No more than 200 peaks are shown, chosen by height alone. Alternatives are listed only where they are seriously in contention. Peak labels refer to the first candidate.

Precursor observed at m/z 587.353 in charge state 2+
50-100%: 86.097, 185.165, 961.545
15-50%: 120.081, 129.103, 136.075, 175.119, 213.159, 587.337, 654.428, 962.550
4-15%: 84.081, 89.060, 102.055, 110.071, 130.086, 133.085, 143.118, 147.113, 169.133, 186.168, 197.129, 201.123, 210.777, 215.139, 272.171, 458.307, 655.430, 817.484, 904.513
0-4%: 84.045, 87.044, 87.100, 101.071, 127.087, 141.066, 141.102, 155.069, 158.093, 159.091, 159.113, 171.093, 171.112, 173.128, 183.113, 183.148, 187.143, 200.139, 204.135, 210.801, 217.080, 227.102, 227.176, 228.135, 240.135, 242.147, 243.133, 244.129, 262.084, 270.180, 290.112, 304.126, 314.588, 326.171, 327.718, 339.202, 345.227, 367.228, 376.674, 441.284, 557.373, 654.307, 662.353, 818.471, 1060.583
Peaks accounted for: 175.119 [y1 +R] | 345.227 [y3 +GI] | 458.307 [y4 +I] | 557.373 [y5 +V] | 654.428 [y6 +P] | 327.718 [y6 2+] | 817.484 [y7 +Y] | 904.513 [y8 +S] | 961.545 [y9 +G] | 213.159 [b2 +LV] | 270.180 [b3 +G] | 158.093 [y1-NH3] | 441.284 [y4-NH3] | 339.202 [b4-H2O] | 185.165 [a2] | 143.118 [int. IG-CO] | 169.133 [int. PV-CO] | 171.112 [int. IG] | 197.129 [int. PV] | 244.129 [int. VGS] | 367.228 [int. PVIG] | 86.097 [imm(L/I)] | 136.075 [imm(Y)] | 87.100 [imm(L/I) isotope] | 186.168 [a2 isotope] | 655.430 [y6 isotope] | 962.550 [y9 isotope]
Leading candidate: LVGSYPVIGIR (high)
Modifications: none; Formula: C55H92N14O14; Explained intensity: 67%; Bond coverage: 8 of 10; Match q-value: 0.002

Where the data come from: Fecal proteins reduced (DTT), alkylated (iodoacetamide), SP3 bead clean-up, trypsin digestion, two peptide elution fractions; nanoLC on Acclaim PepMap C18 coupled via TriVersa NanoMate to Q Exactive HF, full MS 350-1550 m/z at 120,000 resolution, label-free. Recorded for this sample: organism: human gut metagenome; material: feces. The proteins underwent trypsin digestion. For these measurements the instrument was Q Exactive HF.